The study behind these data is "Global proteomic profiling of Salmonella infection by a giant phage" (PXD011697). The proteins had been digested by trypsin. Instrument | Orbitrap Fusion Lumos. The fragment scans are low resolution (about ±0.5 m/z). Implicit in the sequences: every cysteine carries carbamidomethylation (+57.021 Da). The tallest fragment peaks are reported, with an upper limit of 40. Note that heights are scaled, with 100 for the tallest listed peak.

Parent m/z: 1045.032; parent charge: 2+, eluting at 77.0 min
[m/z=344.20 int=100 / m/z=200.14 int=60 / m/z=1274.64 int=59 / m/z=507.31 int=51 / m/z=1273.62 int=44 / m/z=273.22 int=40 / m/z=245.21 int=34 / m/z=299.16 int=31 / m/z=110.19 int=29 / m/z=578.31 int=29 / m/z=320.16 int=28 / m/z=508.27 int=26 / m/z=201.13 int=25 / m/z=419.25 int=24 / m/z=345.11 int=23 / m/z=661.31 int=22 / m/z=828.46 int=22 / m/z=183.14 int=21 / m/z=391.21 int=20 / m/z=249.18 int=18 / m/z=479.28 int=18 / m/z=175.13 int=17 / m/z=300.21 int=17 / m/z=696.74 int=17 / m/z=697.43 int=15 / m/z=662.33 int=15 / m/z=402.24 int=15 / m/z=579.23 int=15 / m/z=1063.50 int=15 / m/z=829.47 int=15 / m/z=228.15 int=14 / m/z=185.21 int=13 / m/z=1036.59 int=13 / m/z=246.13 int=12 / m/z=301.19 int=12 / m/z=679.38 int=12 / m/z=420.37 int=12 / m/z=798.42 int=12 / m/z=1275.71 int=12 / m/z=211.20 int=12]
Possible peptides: {"[+26.0157]-VFAYATHPIFSGNAANNLR": 0.90}
Mods: an acetaldehyde adduct on the N-terminus
Intensity explained: 46%
Bond coverage: 10 of 18
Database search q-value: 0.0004
Precursor neutral mass: 2088.049 Da
Stretches of unproven order: V1-F2, P8-I9, F10-S11, G12-N16, N17-L18
Explained peaks: 175.13 y1, 402.24 y3, 829.47 y8, 1063.50 y10, 1273.62 y12, 273.22 b2, 344.20 b3, 507.31 b4, 578.31 b5, 679.38 b6, 661.31 b6-H2O, 798.42 b7-H2O, 245.21 a2, 479.28 a4, 110.19 imm H